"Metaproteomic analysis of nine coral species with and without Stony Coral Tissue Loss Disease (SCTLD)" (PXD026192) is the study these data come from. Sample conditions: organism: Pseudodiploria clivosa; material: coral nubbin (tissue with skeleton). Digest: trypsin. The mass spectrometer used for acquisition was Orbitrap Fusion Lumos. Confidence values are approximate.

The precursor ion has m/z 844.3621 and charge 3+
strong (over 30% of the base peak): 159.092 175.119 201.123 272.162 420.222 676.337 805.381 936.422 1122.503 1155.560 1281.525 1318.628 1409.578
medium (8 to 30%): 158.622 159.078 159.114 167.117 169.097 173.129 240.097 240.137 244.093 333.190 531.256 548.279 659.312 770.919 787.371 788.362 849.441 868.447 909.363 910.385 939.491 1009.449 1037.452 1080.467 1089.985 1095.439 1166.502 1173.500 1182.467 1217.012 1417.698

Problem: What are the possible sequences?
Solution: VSTDYRDAEEDQWMEQQSSAR, very strong, 99%

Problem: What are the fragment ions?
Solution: 936.42 y8, 805.38 y7, 159.09 imm W, 676.34 y6, 1281.53 b11, 1409.58 b12, 175.12 y1, 420.22 y4, 1122.50 y9, 659.31 y6-NH3, 548.28 y5, 1037.45 b9, 788.36 y7-NH3, 1166.50 b10, 333.19 y3, 244.09 int. DQ, 531.26 y5-NH3, 159.11 a2, 159.08 int. SA, 787.37 y7-H2O, 169.10 b2-H2O

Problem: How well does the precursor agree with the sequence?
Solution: Calculated m/z 844.3628 implies an error of -0.9 ppm.

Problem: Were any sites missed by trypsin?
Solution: 1 altogether: after R6.

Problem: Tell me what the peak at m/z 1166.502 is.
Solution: m/z 1166.502 is b10: the first 10 residues (VSTDYRDAEE), charge 1+.

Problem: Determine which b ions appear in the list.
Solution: b9, b10, b11 and b12.